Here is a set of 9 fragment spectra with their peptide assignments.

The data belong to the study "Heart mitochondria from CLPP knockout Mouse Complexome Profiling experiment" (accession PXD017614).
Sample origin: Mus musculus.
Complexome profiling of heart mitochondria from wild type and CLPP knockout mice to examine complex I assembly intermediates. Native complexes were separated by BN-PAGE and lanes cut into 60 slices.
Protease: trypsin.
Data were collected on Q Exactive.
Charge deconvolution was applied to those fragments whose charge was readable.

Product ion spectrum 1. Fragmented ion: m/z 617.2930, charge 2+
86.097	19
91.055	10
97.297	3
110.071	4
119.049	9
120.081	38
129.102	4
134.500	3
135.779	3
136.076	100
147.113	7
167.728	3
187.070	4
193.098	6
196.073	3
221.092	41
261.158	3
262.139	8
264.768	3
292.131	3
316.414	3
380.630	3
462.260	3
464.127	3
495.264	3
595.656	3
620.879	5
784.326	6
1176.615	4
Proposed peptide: YGASFGEFIDK (high)
Organism: Mus musculus
Peak identities: 86.097 (imm L/I); 120.081 (imm F); 129.102 (y1-H2O); 136.076 (imm Y); 147.113 (y1); 187.070 (internal GE); 193.098 (a2); 221.092 (b2); 261.158 (internal FI); 262.139 (y2); 292.131 (b3)

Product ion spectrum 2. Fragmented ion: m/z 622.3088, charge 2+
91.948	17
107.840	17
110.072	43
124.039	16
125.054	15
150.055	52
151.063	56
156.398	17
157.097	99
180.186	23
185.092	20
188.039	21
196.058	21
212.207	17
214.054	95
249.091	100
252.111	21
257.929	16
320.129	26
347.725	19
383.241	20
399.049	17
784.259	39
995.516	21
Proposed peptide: TM[Oxidation]AEAVQNHVK (high)
Organism: Mus musculus
Peak identities: 110.072 (imm H); 185.092 (b2-CH4SO); 249.091 (b2); 320.129 (b3); 383.241 (y3); 995.516 (y9)

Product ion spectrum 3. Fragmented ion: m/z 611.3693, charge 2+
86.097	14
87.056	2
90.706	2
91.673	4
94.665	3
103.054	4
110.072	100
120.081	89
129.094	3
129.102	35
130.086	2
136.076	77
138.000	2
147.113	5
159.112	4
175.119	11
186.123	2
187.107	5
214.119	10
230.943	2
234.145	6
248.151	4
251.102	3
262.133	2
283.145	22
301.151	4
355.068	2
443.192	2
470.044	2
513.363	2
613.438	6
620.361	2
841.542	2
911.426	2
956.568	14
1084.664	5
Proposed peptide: HKDIDILIVR (high)
Organism: Mus musculus
Peak identities: 86.097 (imm L/I); 110.072 (imm H); 175.119 (y1); 248.151 (b2-H2O); 613.438 (y5); 841.542 (y7); 956.568 (y8); 1084.664 (y9)

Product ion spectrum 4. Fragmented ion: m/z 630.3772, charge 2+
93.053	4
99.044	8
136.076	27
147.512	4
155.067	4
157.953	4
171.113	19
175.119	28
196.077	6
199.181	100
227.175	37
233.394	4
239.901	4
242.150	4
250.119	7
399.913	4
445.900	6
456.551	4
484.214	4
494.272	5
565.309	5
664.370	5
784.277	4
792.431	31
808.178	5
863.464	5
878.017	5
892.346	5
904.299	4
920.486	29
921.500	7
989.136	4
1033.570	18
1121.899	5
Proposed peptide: LLLGAGAVAYGVR (very high)
Organism: Mus musculus
Peak identities: 136.076 (imm Y); 171.113 (internal LG); 175.119 (y1); 199.181 (a2); 227.175 (b2); 242.150 (internal LGA); 494.272 (y4); 565.309 (y5); 664.370 (y6); 792.431 (y8); 863.464 (y9); 920.486 (y10); 1033.570 (y11)

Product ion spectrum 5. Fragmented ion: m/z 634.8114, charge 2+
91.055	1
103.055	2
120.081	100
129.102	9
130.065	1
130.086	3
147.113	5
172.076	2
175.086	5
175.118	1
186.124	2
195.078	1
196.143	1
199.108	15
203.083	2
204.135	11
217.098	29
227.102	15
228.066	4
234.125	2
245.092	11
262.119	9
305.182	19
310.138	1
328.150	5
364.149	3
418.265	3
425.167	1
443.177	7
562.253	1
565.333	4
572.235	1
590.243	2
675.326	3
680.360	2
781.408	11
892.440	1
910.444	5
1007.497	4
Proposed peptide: FNPETDFLTGK (very high)
Organism: Mus musculus
Peak identities: 120.081 (imm F); 129.102 (y1-H2O); 130.086 (y1-NH3); 147.113 (y1); 186.124 (y2-H2O); 199.108 (internal PE-CO); 204.135 (y2); 227.102 (internal PE); 234.125 (a2); 245.092 (b2-NH3); 262.119 (b2); 305.182 (y3); 310.138 (internal PET-H2O); 328.150 (internal PET); 364.149 (internal TDF); 418.265 (y4); 443.177 (internal PETD); 565.333 (y5); 572.235 (b5-NH3); 590.243 (internal PETDF); 680.360 (y6); 781.408 (y7); 892.440 (y8-H2O); 910.444 (y8); 1007.497 (y9)

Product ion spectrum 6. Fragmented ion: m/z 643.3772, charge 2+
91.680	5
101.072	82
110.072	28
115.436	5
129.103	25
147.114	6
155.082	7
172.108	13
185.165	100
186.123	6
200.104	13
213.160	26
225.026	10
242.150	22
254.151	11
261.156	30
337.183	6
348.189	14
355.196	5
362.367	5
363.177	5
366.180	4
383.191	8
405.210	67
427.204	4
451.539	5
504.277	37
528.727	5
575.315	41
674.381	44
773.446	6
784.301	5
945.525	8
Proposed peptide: VLQATVVAVGSGGK (very high)
Peak identities: 101.072 (imm Q); 129.103 (y1-H2O); 147.114 (y1); 172.108 (internal QA-CO); 185.165 (a2); 186.123 (y2-H2O); 200.104 (internal QA); 213.160 (b2); 242.150 (internal LQ); 261.156 (y3); 348.189 (y4); 405.210 (y5); 504.277 (y6); 575.315 (y7); 674.381 (y8); 773.446 (y9); 945.525 (y11)

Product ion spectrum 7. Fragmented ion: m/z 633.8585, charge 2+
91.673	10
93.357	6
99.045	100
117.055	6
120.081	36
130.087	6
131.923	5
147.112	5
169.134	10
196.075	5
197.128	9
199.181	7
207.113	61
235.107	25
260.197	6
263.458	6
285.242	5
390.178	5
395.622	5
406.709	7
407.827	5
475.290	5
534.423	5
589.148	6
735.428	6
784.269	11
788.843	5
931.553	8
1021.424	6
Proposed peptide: SFTPVFLGSALK (high)
Organism: Mus musculus
Peak identities: 120.081 (imm F); 130.087 (y1-NH3); 147.112 (y1); 169.134 (internal PV-CO); 197.128 (internal PV); 207.113 (a2); 235.107 (b2); 260.197 (y2); 475.290 (y5); 735.428 (y7); 931.553 (y9)

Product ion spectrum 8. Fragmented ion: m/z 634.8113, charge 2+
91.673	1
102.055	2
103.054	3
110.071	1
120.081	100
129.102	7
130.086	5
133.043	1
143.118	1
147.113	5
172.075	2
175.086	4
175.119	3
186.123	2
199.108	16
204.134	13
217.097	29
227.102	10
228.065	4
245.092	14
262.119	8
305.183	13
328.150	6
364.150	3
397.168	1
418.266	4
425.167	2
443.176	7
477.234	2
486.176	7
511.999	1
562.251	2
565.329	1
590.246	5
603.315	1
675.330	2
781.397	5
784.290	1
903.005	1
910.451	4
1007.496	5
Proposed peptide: FNPETDFLTGK (very high)
Organism: Mus musculus
Peak identities: 102.055 (imm E); 120.081 (imm F); 129.102 (y1-H2O); 130.086 (y1-NH3); 147.113 (y1); 186.123 (y2-H2O); 199.108 (internal PE-CO); 204.134 (y2); 227.102 (internal PE); 245.092 (b2-NH3); 262.119 (b2); 305.183 (y3); 328.150 (internal PET); 364.150 (internal TDF); 418.266 (y4); 443.176 (internal PETD); 477.234 (internal TDFL); 565.329 (y5); 590.246 (internal PETDF); 910.451 (y8); 1007.496 (y9)

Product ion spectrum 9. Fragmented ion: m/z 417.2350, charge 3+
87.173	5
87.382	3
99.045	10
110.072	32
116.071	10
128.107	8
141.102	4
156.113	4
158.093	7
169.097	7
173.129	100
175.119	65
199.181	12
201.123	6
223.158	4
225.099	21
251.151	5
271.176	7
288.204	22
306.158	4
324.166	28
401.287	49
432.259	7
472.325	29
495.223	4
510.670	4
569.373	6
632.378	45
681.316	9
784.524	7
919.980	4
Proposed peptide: VSHIEDPALIR (very high)
Organism: Mus musculus
Peak identities: 110.072 (imm H); 158.093 (y1-NH3); 169.097 (b2-H2O); 175.119 (y1); 225.099 (internal SH); 251.151 (internal HI); 271.176 (y2-NH3); 288.204 (y2); 306.158 (b3-H2O); 324.166 (b3); 401.287 (y3); 472.325 (y4); 495.223 (internal HIED); 569.373 (y5); 681.316 (b6)